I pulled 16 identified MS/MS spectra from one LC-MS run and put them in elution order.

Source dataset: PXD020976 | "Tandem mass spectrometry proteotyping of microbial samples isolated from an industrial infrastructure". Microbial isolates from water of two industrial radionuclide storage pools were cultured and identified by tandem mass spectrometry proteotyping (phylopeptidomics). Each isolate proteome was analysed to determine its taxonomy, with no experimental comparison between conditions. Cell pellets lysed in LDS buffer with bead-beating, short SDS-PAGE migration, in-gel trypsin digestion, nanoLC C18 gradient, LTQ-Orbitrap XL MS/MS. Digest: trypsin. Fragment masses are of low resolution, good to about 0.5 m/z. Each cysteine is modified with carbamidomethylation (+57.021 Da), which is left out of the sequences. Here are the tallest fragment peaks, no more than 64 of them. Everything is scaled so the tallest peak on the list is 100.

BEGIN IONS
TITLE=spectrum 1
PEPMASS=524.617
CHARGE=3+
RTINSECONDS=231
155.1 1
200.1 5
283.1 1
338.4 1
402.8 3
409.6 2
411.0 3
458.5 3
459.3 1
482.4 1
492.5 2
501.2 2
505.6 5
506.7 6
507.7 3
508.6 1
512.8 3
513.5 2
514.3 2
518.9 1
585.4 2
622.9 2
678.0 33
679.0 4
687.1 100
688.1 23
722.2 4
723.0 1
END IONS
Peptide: AKPEAGVDKSADKAGK - fairly high, 90%
Calculated mass: 1570.8315 Da; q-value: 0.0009; Source protein: Uncharacterized protein (GJQ57_06500, A0A2P4RH24); Location: 87-102
Assigned peaks: y14^2 687.1; y14-18^2 678.0; b2 200.1; y14^3 458.5; y8^2 402.8; b12^2 585.4

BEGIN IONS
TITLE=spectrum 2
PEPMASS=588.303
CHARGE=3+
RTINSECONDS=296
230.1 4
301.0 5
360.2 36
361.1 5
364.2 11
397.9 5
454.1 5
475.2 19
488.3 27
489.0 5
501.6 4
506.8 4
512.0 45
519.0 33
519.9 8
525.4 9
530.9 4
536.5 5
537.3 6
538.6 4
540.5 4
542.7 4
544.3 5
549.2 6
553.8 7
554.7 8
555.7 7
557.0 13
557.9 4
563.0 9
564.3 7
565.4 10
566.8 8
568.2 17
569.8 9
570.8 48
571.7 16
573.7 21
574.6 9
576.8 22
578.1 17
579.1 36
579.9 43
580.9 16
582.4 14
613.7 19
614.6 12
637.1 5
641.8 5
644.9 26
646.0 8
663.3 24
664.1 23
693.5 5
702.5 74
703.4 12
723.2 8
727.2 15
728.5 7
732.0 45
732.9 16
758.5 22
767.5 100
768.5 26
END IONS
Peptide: TQAHVTRIEHDDKGR - high, 99%
Calculated mass: 1761.8870 Da; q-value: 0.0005; Source protein: 2-methyl-1,2-propanediol dehydrogenase (mpdB, A0A2P4RMC6); Location: 229-243
Assigned peaks: y13^2 767.5; b12^2 702.5; y13^3 512.0; y12^2 732.0; y3 360.2; b9^2 519.0; b11^2 644.9; y11^2 663.3; y10^2 613.7; y4 475.2; y6 727.2; prec-18^3 582.4; y6^2 364.2; b5 537.3; b3 301.0; b7^2 397.9; y3 isotope 361.1; b2 230.1

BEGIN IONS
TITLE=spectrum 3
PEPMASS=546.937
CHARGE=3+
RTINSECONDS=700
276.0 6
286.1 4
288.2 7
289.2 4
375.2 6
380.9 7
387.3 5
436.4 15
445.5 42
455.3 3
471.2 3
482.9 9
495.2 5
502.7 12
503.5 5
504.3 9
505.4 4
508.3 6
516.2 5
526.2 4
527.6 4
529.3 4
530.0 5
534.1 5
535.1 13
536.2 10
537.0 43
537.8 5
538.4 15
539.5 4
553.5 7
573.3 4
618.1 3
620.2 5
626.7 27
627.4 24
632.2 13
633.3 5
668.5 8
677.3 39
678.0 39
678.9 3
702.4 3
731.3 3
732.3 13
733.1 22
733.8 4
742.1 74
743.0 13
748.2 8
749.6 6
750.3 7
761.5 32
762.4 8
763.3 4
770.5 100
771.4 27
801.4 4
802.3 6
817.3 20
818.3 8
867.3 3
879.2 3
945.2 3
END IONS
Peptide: VGETFTDEKGAESIR - high, 99%
Calculated mass: 1637.7897 Da; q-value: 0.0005; Source protein: Outer membrane protein assembly factor BamA (bamA, A0A2N4TMG2); Location: 56-70
Assigned peaks: y14^2 770.5; y13^2 742.1; y8^2 445.5; y12^2 677.3; y14-18^2 761.5; y11^2 626.7; b14^2 or y13-18^2 733.1; y8-18^2 436.4; y6 632.2; y9^2 502.7; y4 504.3; y10^2 553.5; y7^2 380.9; b7 750.3; y3 375.2; b4 387.3; y6 isotope 633.3; b5 534.1; b5-18 516.2; b3 286.1; y4 isotope 505.4

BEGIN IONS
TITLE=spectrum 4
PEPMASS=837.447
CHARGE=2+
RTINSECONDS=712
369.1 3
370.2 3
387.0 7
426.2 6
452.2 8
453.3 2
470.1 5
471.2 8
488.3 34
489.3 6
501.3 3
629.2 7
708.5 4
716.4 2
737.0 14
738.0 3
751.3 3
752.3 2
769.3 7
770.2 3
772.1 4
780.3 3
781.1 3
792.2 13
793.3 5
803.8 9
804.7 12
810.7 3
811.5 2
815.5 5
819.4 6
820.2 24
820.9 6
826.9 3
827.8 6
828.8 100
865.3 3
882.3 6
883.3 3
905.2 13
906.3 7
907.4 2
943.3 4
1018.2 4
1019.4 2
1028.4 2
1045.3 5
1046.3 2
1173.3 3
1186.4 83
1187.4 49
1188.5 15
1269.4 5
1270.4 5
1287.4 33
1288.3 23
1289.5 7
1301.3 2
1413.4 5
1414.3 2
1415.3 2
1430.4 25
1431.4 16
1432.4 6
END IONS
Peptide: NSGKTPAIIYGAGAEPK - high, 99%
Calculated mass: 1672.8784 Da; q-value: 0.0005; Source protein: Large ribosomal subunit protein bL25 (rplY, B2UER5); Location: 21-37
Assigned peaks: y12 1186.4; y12 isotope 1187.4; b5 488.3; y13 1287.4; b15 1430.4; y13 isotope 1288.3; b15 isotope 1431.4; y15^2 737.0; y8 792.2; y9 905.2; b5-17 471.2; b4 387.0; b8 769.3; y7 629.2; y9 isotope 906.3; b5 isotope 489.3; b9 882.3; y8 isotope 793.3; b10 1045.3; b5-18 470.1; b4-18 369.1; y16^2 780.3; b9-17 865.3; b9 isotope 883.3; b8-18 751.3; b8 isotope 770.2; b10-17 1028.4; b10 isotope 1046.3

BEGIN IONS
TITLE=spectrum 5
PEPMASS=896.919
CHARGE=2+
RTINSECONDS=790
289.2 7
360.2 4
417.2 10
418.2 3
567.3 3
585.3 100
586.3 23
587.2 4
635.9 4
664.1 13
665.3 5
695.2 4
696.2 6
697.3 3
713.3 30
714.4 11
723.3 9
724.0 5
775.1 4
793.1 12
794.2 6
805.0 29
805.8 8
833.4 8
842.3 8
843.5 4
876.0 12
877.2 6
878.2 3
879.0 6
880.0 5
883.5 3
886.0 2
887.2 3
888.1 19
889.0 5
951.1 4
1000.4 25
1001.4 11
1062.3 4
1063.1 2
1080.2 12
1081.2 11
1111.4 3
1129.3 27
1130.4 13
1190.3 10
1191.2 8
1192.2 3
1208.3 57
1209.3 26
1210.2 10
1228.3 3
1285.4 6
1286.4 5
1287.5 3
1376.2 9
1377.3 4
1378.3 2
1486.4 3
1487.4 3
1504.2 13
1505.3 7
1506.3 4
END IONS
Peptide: LAYCGVETGEQPAGAGGR - high, 99%
Calculated mass: 1791.8210 Da; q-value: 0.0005; Source protein: Beta sliding clamp (dnaN, A0A2A4ACH8); Location: 178-195
Assigned peaks: y7 585.3; b11 1208.3; y8 713.3; y16^2 805.0; y12 1129.3; b11 isotope 1209.3; y11 1000.4; y7 isotope 586.3; b6 664.1; y12 isotope 1130.4; b10 1080.2; b7 793.1; b8-18 876.0; y11 isotope 1001.4; y8 isotope 714.4; b10 isotope 1081.2; b11-18 1190.3; y5 417.2; y15^2 723.3; b13 1376.2; y9 842.3; y8-17 696.2; y14 1285.4; b8-18 isotope 877.2; b7 isotope 794.2; y14 isotope 1286.4; b10-18 1062.3; b13 isotope 1377.3; b9 951.1; b7-18 775.1; y8-18 695.2; y4 360.2; y12-18 1111.4; y8-17 isotope 697.3; y5 isotope 418.2; y13 1228.3; b15-17 1487.4; b15-18 1486.4; b10-18 isotope 1063.1

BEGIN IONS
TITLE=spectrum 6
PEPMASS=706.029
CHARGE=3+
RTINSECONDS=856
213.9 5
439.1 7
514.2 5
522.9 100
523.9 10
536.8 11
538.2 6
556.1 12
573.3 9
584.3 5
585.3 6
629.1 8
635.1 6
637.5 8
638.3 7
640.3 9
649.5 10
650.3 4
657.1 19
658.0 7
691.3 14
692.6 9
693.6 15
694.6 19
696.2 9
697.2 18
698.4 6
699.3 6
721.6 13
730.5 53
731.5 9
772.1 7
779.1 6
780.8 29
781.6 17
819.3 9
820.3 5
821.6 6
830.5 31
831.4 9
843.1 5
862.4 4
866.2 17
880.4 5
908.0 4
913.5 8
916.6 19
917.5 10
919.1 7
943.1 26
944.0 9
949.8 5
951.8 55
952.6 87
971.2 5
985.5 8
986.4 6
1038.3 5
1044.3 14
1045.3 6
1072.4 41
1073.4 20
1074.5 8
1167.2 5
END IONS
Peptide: NVATAVTGEKTPQGAMDNLAK - high, 99%
Calculated mass: 2115.0630 Da; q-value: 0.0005
Assigned peaks: y10^2 522.9; y19^2 951.8; y14^2 730.5; b11 1072.4; y16^2 830.5; y15^2 780.8; b11 isotope 1073.4; y18^2 916.6; b7 657.1; b8-17 697.2; y17^2 866.2; y10 1044.3; y6 691.3; b6 556.1; b11^2 536.8; b13^2 649.5; b8-18 696.2; y11^2 573.3; b13-18^2 or b7-17 640.3; y8 819.3; b20^2 985.5; y12^2 637.5; b7 isotope 658.0; b5-18 439.1; y10 isotope 1045.3; b12^2 585.3; y19^3 635.1; b6-18 538.2; b9 843.1; b2 213.9; b19^2 949.8; y8 isotope 820.3; b10 971.2

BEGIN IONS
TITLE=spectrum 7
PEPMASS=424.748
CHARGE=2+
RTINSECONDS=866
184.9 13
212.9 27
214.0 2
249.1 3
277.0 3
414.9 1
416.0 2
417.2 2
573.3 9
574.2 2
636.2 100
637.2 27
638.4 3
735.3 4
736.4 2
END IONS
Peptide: LVGDFVAK - fairly high, 90%
Calculated mass: 847.4804 Da; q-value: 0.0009
Assigned peaks: y6 636.2; b2 212.9; y6 isotope 637.2; a2 184.9; y7 735.3

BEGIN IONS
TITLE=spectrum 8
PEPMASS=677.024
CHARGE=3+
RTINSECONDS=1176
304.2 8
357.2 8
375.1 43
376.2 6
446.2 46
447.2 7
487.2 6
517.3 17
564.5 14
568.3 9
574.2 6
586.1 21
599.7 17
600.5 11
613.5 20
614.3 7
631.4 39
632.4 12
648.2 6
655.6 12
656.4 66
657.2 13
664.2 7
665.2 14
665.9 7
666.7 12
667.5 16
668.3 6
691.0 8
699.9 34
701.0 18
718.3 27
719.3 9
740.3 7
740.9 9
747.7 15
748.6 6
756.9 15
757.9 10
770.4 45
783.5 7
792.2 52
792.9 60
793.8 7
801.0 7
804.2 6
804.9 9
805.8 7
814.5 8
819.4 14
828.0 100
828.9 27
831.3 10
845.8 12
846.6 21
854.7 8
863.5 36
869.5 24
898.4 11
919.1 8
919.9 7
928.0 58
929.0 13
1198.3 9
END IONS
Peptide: SELVAAIAKDAELSNAAAER - high, 99%
Calculated mass: 2028.0487 Da; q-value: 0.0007; Source protein: DNA-binding protein (hupB_1, A0A1C0XDT8); Location: 5-24
Assigned peaks: b17^2 828.0; b13^2 656.4; b16^2 792.9; b19^2 928.0; y4 446.2; y3 375.1; y6 631.4; b18^2 863.5; b14^2 699.9; y7 718.3; y5 517.3; b12^2 599.7; b17-17^2 or b17-18^2 819.4; y6 isotope 632.4; y8 831.3; y7 isotope 719.3; y2 304.2; b14-18^2 691.0; y3-18 357.2; y8-17 814.5; b19-18^2 919.1; y4 isotope 447.2; b16-18^2 783.5; y16^2 801.0; y3 isotope 376.2

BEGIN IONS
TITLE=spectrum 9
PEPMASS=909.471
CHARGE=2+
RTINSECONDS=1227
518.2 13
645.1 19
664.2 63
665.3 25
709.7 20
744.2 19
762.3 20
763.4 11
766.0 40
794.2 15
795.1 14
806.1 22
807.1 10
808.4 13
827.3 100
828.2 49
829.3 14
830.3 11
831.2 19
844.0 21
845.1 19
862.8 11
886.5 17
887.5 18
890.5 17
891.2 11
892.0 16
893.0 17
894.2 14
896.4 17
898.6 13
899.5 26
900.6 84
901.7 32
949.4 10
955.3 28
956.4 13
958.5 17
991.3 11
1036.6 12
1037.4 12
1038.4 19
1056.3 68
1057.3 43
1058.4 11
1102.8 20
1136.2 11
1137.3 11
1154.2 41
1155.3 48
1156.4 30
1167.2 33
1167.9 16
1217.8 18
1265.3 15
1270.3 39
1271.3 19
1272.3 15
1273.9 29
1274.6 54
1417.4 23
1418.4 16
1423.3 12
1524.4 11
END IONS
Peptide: SAEIFDVTKYPTATFK - high, 99%
Calculated mass: 1816.9247 Da; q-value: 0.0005; Source protein: Protein YceI (yceI_2, A0A2P4REA4); Location: 91-106
Assigned peaks: y7 827.3; prec-18^2 900.6; y9 1056.3; y6 664.2; y7 isotope 828.2; y10 1155.3; y9 isotope 1057.3; b10 1154.2; y13^2 766.0; y11 1270.3; y10 isotope 1156.4; y8 955.3; y6 isotope 665.3; y12 1417.4; b7-18 744.2; y11 isotope 1271.3; b6-18 645.1; y12 isotope 1418.4; y8 isotope 956.4; b13 1423.3; b10-17 or y10-18 1137.3; b10-18 1136.2; b14 1524.4; b9 991.3

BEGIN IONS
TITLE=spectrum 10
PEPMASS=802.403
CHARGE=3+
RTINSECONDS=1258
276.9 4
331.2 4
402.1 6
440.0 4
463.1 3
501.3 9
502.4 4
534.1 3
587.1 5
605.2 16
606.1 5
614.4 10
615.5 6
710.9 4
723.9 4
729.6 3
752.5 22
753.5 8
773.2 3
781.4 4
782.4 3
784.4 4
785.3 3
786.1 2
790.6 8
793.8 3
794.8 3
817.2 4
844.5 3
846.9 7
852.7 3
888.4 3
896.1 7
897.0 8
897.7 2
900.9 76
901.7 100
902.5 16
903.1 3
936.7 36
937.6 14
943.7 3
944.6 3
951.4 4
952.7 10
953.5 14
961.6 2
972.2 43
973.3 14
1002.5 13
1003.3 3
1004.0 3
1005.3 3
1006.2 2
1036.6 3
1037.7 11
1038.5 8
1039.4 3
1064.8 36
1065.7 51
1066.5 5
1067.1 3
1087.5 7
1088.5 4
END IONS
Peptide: FEGEAAPAEPQRYDMVLVAVGR - high, 99%
Calculated mass: 2404.1845 Da; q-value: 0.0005; Source protein: Dihydrolipoyl dehydrogenase (lpdA, A0A2N4TLG3); Location: 373-394
Assigned peaks: y16^2 900.9; y18^2 972.2; y17^2 936.7; y20^2 1064.8; y13^2 752.5; b6 605.2; b18^2 1002.5; y6 614.4; y5 501.3; b15^2 846.9; b20^2 1087.5; y4 402.1; b6 isotope 606.1; b13^2 723.9; b14^2 781.4; y3 331.2; y5 isotope 502.4; b4 463.1; y19^2 1036.6; b8 773.2; y15^2 852.7; b5 534.1; y8 844.5

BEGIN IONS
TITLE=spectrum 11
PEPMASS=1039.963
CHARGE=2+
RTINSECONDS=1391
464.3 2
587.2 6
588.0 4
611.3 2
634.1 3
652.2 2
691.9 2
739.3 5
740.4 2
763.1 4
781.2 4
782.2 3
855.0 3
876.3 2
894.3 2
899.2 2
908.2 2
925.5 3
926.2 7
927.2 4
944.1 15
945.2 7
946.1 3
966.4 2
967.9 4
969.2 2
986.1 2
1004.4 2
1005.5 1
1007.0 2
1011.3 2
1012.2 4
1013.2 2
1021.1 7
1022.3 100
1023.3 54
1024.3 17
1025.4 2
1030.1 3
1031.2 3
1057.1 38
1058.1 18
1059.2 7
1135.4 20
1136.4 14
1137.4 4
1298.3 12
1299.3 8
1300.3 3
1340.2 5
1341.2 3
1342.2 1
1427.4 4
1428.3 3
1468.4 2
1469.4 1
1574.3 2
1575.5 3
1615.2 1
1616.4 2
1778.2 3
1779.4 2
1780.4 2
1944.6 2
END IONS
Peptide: ASGCEFEYLPGEGAFYGPK - high, 99%
Calculated mass: 2077.9091 Da; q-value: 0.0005; Source protein: Threonine--tRNA ligase (thrS, B2UGJ8); Location: 446-464
Assigned peaks: y10 1022.3; y10 isotope 1023.3; b9 1057.1; y11 1135.4; b9 isotope 1058.1; b8 944.1; y11 isotope 1136.4; y12 1298.3; y12 isotope 1299.3; b8-18 926.2; b8 isotope 945.2; b12 1340.2; y7 739.3; y13 1427.4; b7 781.2; b8-18 isotope 927.2; b7-18 763.1; y13 isotope 1428.3; b12 isotope 1341.2; b6-18 634.1; b14 1468.4; y7 isotope 740.4; b14 isotope 1469.4

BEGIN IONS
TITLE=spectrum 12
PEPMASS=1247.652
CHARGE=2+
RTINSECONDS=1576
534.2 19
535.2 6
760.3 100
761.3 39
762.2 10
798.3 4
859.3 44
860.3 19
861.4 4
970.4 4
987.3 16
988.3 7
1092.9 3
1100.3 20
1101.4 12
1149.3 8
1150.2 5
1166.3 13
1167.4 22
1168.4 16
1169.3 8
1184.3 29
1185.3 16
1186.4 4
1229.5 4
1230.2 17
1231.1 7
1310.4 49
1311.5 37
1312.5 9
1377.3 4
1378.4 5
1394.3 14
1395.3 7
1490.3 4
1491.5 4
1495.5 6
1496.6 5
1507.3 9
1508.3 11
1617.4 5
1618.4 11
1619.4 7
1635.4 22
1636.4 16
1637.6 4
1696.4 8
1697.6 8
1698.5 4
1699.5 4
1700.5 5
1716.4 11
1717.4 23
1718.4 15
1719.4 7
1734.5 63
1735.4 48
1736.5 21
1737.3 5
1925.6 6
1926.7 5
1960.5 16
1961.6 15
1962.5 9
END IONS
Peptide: TGPSLLTQSNGQPILQVPEPFDR - fairly high, 90%
Calculated mass: 2493.2864 Da; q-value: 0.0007; Source protein: Outer membrane protein assembly factor BamC (bamC, A0A2P4RJL2); Location: 275-297
Assigned peaks: y6 760.3; b17 1734.5; y11 1310.4; b17 isotope 1735.4; y7 859.3; y6 isotope 761.3; y11 isotope 1311.5; b12 1184.3; b12-17 1167.4; y9 1100.3; y4 534.2; y7 isotope 860.3; y8 987.3; b12-17 isotope 1168.4; b12 isotope 1185.3; b14 1394.3; b12-18 1166.3; y9 isotope 1101.4; y15 1696.4; y15 isotope 1697.6; y8 isotope 988.3; b14 isotope 1395.3; y13 1495.5; y17 1925.6; y4 isotope 535.2; y13 isotope 1496.6; y17 isotope 1926.7; b14-17 isotope 1378.4; b14-17 1377.3; y8-17 970.4; b8 798.3

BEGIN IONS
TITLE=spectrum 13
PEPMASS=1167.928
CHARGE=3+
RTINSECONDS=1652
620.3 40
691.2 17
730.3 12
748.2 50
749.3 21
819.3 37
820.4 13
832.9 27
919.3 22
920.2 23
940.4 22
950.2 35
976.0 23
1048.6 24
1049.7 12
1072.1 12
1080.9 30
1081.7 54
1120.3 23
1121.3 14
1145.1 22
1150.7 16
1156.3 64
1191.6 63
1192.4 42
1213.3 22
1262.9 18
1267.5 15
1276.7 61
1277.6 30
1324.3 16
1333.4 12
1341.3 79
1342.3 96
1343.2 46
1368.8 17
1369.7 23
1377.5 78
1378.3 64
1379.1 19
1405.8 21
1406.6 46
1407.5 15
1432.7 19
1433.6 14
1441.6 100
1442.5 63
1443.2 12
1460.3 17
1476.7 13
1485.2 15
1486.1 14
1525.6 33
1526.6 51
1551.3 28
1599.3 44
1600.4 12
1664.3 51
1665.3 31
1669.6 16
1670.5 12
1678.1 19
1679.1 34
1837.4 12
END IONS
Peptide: IGANGAVDTNTAQQPIIGFNLTNAGLMAGASVEGTK - fairly high, 90%
Calculated mass: 3500.7569 Da; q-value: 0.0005; Source protein: Ysc84 actin-binding domain-containing protein (DEE74_10370, A0A1C0XL09); Location: 164-199
Assigned peaks: b30^2 1441.6; b27^2 1342.3; b28^2 1377.5; b23^2 1156.3; y13 or b24^2 1191.6; b26^2 1276.7; y8 748.2; y15 1406.6; b33^2 1599.3; y6 620.3; y9 819.3; y10 950.2; b32-18^2 1525.6; y22^2 1080.9; b21^2 1048.6; y12 1120.3; y20^2 976.0; y23^2 1145.1; y19^2 919.3; b13 1213.3; y8 isotope 749.3; b30-18^2 1432.7; b35^2 1678.1; y29^2 1460.3; y7 691.2; b28-18^2 1368.8; y15 isotope 1407.5; b31^2 1485.2; b26-18^2 1267.5; y12 isotope 1121.3; y9 isotope 820.4; y22-18^2 1072.1; y8-18 730.3

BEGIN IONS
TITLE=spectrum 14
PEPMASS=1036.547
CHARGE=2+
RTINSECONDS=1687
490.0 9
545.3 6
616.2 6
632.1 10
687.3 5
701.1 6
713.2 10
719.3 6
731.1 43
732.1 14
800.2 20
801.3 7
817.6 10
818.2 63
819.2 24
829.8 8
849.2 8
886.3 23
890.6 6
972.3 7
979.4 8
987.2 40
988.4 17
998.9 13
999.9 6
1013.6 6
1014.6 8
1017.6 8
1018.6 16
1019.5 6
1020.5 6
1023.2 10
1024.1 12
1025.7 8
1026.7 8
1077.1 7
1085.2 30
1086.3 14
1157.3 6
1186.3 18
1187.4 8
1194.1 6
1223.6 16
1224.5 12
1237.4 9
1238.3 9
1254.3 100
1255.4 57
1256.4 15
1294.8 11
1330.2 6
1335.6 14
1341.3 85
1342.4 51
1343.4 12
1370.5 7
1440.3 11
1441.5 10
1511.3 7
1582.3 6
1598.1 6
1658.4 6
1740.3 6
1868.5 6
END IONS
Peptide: DAGAVFAVSPGITPMLAAAQGK - high, 99%
Calculated mass: 2071.0772 Da; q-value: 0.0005; Source protein: KHG/KDPG aldolase (eda, A0ABM9IIG7); Location: 81-102
Assigned peaks: y13 1254.3; y14 1341.3; b9 818.2; y13 isotope 1255.4; y14 isotope 1342.4; b8 731.1; y10 987.2; b12 1085.2; b9 isotope 819.2; y9 886.3; b9-18 800.2; b13 1186.3; y10 isotope 988.4; b12 isotope 1086.3; b8 isotope 732.1; y15 1440.3; b8-18 713.2; b7 632.1; y15 isotope 1441.5; y13-17 1237.4; b13 isotope 1187.4; y17^2 829.8; b9-18 isotope 801.3; b11 972.3; y12 1157.3; y17 1658.4

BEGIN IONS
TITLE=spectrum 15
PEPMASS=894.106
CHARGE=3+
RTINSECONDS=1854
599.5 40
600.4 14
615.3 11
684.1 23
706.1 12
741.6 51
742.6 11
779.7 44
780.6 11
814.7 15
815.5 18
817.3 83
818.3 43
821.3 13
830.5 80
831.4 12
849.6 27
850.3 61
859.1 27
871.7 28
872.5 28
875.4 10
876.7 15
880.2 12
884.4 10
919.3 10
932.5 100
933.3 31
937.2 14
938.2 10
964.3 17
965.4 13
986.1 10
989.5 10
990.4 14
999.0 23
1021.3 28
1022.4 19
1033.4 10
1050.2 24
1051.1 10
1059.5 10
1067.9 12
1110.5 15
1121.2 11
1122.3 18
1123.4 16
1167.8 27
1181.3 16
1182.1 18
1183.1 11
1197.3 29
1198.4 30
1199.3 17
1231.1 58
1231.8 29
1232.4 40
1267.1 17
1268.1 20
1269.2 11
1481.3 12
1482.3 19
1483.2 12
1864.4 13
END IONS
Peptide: LLAESGLPVTEVADYTGFPEMLDGR - fairly high, 90%
Calculated mass: 2679.3102 Da; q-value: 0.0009; Source protein: Bifunctional purine biosynthesis protein PurH (purH, A0A9Q3LPC6); Location: 38-62
Assigned peaks: b18^2 932.5; y7 817.3; b16^2 830.5; y15^2 850.3; b15^2 779.7; y7 isotope 818.3; y9 1021.3; b22^2 1167.8; b17^2 859.1; b7 684.1; y18^2 999.0; y9 isotope 1022.4; y10 1122.3; y8 964.3; b11 1110.5; b16-18^2 821.3; y8 isotope 965.4; b9 880.2

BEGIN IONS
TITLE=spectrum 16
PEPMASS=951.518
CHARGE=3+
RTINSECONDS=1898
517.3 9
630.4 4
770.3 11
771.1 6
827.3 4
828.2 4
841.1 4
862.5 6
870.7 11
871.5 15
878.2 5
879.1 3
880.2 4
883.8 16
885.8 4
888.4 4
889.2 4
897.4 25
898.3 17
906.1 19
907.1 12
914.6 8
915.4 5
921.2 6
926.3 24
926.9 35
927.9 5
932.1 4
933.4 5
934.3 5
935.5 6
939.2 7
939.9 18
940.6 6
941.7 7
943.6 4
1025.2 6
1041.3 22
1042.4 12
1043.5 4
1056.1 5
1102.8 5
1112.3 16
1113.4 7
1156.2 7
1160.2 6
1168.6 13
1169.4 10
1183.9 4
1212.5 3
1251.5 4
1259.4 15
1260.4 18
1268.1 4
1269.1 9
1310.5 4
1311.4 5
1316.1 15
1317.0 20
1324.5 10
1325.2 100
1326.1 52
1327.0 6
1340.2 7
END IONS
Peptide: QNILQQAGTAMLAQANSAPNSILSLLKG - fairly high, 90%
Calculated mass: 2851.5226 Da; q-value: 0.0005
Assigned peaks: b26^2 1325.2; b18-18^2 897.4; y9-18 or a9 926.3; y10 1041.3; b18^2 or y18-17^2 906.1; y11 1112.3; b26-18^2 1316.1; b25-18^2 1259.4; b23^2 1168.6; y10 isotope 1042.4; b15^2 770.3; b17^2 870.7; y5 517.3; y11 isotope 1113.4; b11 1156.2; b10 1025.2; b16^2 827.3; y6 630.4